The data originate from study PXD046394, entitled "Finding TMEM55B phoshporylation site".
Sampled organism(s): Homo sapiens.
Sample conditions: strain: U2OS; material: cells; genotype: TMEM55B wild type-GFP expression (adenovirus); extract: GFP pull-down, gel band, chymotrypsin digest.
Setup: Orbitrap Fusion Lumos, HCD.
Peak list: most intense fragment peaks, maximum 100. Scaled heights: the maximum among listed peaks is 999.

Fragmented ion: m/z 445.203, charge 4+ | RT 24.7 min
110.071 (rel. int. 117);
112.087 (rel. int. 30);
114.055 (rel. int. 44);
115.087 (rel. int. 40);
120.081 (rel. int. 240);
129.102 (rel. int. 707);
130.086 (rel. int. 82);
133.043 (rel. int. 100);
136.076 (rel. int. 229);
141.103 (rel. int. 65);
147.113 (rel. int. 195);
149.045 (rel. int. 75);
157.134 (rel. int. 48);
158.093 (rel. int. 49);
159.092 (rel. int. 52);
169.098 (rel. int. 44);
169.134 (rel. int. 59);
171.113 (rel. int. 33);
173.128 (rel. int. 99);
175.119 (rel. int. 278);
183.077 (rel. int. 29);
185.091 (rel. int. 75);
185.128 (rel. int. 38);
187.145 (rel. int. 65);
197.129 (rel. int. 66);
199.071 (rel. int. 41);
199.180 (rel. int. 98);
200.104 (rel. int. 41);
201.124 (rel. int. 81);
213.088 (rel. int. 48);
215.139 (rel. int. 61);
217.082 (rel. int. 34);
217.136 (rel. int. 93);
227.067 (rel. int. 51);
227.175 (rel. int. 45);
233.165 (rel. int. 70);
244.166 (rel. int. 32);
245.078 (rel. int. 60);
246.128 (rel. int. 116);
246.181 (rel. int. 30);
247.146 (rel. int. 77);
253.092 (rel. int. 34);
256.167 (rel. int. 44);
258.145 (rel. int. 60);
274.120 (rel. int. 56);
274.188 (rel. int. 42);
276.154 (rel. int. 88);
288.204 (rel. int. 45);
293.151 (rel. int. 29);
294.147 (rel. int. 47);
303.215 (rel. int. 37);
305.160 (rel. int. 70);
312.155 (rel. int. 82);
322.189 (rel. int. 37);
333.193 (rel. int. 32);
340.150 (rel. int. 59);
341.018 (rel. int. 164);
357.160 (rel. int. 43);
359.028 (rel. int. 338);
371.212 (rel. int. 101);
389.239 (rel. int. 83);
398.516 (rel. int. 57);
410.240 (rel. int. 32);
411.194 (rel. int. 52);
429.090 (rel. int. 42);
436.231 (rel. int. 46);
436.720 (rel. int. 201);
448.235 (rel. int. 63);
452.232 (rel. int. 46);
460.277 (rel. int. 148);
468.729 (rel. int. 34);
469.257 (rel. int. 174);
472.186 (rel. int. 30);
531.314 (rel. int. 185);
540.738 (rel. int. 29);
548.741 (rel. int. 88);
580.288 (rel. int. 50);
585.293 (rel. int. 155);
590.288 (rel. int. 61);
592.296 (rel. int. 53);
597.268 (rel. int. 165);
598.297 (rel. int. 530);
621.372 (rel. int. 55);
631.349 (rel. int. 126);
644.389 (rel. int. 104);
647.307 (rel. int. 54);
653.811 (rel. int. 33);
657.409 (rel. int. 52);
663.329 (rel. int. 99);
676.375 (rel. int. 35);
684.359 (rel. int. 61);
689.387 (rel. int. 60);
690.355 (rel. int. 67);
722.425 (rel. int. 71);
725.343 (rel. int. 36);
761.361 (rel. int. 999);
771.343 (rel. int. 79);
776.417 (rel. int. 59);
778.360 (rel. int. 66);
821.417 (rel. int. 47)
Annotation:
175.12	y1 +R
288.20	y2 +L
448.24	y3 +C(+57.02)
585.29	y4 +H
293.15	y4²⁺
684.36	y5 +V
821.42	y6 +H
468.73	y7²⁺ +D
548.74	y8²⁺ +C(+57.02)
398.52	y9³⁺ +P
653.81	y10²⁺ +L
213.09	b2 +DP
312.16	b3 +V
472.19	b4 +C(+57.02)
158.09	y1-NH3
294.15	b3-H2O
185.09	a2
110.07	imm(H)
112.09	imm(R-NH3)
133.04	imm(C(cam))
Sequence: DPVC(+57.02)LPC(+57.02)DHVHC(+57.02)LR
Posterior probability: 99%
Mods: carbamidomethylation on C4, carbamidomethylation on C7 and carbamidomethylation on C12
Molecular formula: C73H116N24O22S3
Theoretical neutral mass: 1776.7858 Da
Share of listed intensity explained: 15%
Cleavages seen: 12 of 13
Protein: E3 ubiquitin-protein ligase RNF213 (RNF213, Q63HN8)
Location: 4006-4019
Neutral mass: 1776.783 Da